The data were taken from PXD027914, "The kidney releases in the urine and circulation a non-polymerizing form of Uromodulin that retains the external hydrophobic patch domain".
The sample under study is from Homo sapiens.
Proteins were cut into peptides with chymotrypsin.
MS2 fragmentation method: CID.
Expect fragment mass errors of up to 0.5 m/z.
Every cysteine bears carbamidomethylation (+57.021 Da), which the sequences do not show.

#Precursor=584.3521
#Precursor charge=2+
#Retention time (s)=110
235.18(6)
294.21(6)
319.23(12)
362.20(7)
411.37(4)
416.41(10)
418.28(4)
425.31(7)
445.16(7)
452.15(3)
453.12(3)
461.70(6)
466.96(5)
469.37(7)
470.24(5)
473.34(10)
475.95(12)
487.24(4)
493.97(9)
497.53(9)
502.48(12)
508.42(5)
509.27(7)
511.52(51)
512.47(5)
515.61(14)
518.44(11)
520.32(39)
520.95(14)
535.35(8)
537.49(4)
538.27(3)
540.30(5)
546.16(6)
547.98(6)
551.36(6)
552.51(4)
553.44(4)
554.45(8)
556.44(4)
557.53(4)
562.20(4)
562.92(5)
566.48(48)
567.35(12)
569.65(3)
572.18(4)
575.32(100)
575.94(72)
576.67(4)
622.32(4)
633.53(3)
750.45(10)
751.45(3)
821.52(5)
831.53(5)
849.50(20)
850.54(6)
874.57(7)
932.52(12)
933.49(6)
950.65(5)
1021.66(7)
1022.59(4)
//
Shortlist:
  HRLQSKVTAK 0.99
PTMs: none
Formula: C50H90N18O14
Mass error: +1.1 ppm
Explained intensity: 45%
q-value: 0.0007
Taxon: Homo sapiens
Matched peaks: {"y3": 319.23, "y4": 418.28, "y6": 633.53, "y8": 874.57, "b2": 294.21, "b4": 535.35, "b5": 622.32, "b6": 750.45, "b7": 849.50, "b8": 950.65, "b8++": 475.95, "b9": 1021.66, "b9++": 511.52, "b4-NH3": 518.44, "b7-H2O": 831.53, "b7-H2O++": 416.41, "b8-H2O": 932.52, "b9-H2O++": 502.48, "a7": 821.52, "precursor-H2O++": 575.32, "b6 isotope": 751.45, "b7 isotope": 850.54, "b9 isotope": 1022.59}